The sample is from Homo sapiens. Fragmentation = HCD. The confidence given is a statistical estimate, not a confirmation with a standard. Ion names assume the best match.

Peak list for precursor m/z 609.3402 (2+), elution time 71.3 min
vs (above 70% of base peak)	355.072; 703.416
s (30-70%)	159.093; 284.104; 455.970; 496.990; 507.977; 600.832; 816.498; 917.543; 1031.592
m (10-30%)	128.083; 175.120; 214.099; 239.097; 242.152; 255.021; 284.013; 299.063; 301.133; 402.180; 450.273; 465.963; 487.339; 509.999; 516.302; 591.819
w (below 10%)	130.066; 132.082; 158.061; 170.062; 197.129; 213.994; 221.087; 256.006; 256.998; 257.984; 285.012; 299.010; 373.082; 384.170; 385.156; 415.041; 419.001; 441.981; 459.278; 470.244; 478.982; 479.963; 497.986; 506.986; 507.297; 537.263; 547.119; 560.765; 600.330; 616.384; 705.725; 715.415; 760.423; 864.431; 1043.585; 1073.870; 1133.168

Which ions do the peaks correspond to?
| m/z | ion |
|---|---|
| 175.120 | y1 |
| 487.339 | y4 |
| 616.384 | y5 |
| 703.416 | y6 |
| 816.498 | y7 |
| 917.543 | y8 |
| 459.278 | y8^2 |
| 1031.592 | y9 |
| 516.302 | y9^2 |
| 301.133 | b2 |
| 402.180 | b3 |
| 450.273 | y8-18^2 |
| 507.297 | y9-18^2 |
| 284.104 | b2-17 |
| 384.170 | b3-18 |
| 385.156 | b3-17 |
| 600.330 | p-18^2 |
| 600.832 | p-17^2 |
| 159.093 | Imm-W |

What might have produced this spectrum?
1) WNTLSEALKR, 0.99

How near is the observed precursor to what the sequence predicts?
The mass error is +7.7 ppm, as the calculated m/z is 609.3355.

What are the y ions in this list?
y1, y4, y5, y6, y7, y8 and y9.

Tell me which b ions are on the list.
b2 and b3.